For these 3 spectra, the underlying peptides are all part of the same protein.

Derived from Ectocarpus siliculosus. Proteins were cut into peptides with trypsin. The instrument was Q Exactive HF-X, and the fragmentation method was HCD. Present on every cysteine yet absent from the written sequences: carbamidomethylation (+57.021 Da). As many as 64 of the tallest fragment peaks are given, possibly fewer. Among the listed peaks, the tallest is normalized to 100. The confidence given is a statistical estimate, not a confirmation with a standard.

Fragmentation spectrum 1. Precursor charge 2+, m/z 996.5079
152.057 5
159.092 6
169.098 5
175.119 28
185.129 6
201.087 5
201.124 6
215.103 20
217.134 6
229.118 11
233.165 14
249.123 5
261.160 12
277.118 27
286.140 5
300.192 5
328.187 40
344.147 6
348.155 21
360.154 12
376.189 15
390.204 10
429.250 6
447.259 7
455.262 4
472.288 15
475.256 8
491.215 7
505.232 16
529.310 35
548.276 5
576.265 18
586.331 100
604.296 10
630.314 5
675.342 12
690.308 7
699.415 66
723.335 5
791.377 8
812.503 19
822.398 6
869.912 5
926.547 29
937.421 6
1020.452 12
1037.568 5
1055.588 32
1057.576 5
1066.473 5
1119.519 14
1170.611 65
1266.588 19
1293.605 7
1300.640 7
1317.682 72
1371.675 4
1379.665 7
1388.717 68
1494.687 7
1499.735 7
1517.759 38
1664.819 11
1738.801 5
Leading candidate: VDLFEAFDENIIGGPTVR (99%)
Marked peaks: 175.119 is y1, 201.087 is internal-EA, 201.124 is internal-TV, 215.103 is b2, 229.118 is internal-DL, 233.165 is internal-LF-CO, 249.123 is internal-FE-CO, 261.160 is internal-LF, 277.118 is internal-FE, 300.192 is a3, 328.187 is b3, 348.155 is internal-FEA, 376.189 is internal-DLF, 390.204 is internal-LFE, 447.259 is a4, 455.262 is y4-NH3, 472.288 is y4, 475.256 is b4, 505.232 is internal-DLFE, 529.310 is y5, 586.331 is y6, 604.296 is b5, 675.342 is b6, 699.415 is y7, 812.503 is y8, 822.398 is b7, 926.547 is y9, 1037.568 is y10-H2O, 1055.588 is y10, 1066.473 is b9, 1170.611 is y11, 1293.605 is b11, 1317.682 is y12, 1388.717 is y13, 1499.735 is y14-H2O, 1517.759 is y14, 1664.819 is y15

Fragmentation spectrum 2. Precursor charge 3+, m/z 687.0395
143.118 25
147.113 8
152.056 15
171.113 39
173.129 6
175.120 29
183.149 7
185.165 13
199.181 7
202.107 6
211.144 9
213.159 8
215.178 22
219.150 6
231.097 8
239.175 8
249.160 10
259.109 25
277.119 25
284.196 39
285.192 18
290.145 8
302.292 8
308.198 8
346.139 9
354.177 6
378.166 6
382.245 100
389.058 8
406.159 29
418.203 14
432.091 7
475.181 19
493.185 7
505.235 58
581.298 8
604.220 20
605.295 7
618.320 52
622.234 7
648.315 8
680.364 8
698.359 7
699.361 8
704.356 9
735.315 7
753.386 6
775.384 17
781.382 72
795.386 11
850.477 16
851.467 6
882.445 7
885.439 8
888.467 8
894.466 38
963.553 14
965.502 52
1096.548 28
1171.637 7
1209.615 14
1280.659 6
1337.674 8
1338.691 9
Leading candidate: AVIVGGGPAGALMALYLSQDR (99%)
Marked peaks: 143.118 is a2, 171.113 is b2, 175.120 is y1, 185.165 is internal-VI-CO, 213.159 is internal-VI, 284.196 is b3, 290.145 is y2, 418.203 is y3, 505.235 is y4, 618.320 is y5, 753.386 is y14^2+, 781.382 is y6, 850.477 is b11, 888.467 is y18^2+, 894.466 is y7, 963.553 is b12, 965.502 is y8, 1096.548 is y9, 1209.615 is y10, 1280.659 is y11, 1337.674 is y12

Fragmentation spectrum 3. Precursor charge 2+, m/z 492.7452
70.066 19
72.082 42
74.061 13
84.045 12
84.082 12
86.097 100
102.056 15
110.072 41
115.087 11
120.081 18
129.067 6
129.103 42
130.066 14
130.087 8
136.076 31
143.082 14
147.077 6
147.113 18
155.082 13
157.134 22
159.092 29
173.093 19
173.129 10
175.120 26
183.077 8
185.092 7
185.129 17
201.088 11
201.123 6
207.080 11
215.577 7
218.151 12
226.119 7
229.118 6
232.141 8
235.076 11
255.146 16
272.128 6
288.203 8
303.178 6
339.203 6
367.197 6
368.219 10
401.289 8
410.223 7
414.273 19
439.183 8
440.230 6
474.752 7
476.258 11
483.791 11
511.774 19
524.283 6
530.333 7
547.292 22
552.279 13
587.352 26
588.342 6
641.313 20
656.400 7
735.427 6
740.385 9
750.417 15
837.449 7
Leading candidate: M[Oxidation]SYGEILR (99%)
Marked peaks: 84.045 is imm. E-H2O, 86.097 is imm. L/I, 102.056 is imm. E, 136.076 is imm. Y, 175.120 is y1, 207.080 is a2, 235.076 is b2, 288.203 is y2, 367.197 is y6-NH3^2+, 401.289 is y3, 410.223 is y7-H2O^2+, 530.333 is y4, 587.352 is y5, 750.417 is y6, 837.449 is y7

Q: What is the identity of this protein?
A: Kynurenine 3-Monooxygenase (Esi_0212_0023, D7FRA5).

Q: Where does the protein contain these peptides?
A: AVIVGGGPAGALMALYLSQDR (15-35), VDLFEAFDENIIGGPTVR (39-56), MSYGEILR (425-432).

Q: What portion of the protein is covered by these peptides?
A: Coverage 10% (47/464 residues).